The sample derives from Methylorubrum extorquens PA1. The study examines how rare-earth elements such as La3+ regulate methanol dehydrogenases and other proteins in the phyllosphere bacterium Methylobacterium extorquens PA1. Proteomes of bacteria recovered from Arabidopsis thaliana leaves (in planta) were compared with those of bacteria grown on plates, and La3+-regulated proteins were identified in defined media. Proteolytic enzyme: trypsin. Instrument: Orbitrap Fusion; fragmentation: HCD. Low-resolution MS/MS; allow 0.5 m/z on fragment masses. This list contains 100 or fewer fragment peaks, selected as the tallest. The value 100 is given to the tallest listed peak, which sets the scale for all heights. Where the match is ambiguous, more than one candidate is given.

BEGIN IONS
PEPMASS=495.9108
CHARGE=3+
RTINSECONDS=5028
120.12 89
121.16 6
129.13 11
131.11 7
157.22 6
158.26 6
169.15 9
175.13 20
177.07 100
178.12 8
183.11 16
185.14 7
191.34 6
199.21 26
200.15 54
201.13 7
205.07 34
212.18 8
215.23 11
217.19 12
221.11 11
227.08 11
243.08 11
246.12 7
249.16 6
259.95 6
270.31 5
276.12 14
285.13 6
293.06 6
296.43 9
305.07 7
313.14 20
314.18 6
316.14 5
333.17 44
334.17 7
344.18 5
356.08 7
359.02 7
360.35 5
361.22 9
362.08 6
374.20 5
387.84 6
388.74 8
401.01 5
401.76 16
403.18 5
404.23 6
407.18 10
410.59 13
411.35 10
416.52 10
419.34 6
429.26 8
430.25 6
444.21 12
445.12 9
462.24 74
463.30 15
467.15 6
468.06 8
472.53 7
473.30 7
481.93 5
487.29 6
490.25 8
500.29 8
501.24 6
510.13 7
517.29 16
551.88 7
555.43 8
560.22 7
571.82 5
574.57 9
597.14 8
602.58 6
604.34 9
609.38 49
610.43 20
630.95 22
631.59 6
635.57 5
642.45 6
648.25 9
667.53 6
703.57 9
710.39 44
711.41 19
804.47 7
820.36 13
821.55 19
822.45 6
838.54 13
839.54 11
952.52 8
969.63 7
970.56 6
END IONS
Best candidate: GFAQLMQTFESAR
Confidence: 99%
Lower-ranked matches: none
Elemental formula: C65H100N18O20S; Monoisotopic mass: 1484.7082 Da; Explained intensity: 47%; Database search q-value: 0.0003; Observed mass: 1484.711 Da; Residues the ladder does not order: G1-F2
Explained peaks: a2 at 177.07 | Imm-F at 120.12 | y4 at 462.24 | y5 at 609.38 | y6 at 710.39 | y3 at 333.17 | b2 at 205.07 | y5 M+1 at 610.43 | y1 at 175.13 | y6 M+1 at 711.41 | b5 at 517.29 | y4 M+1 at 463.30 | b3 at 276.12 | y7 at 838.54 | y7-18 at 820.36 | y4-18 at 444.21 | b6 at 648.25 | b5-17 at 500.29 | b7^2 at 388.74 | y2 at 246.12 | b4 at 404.23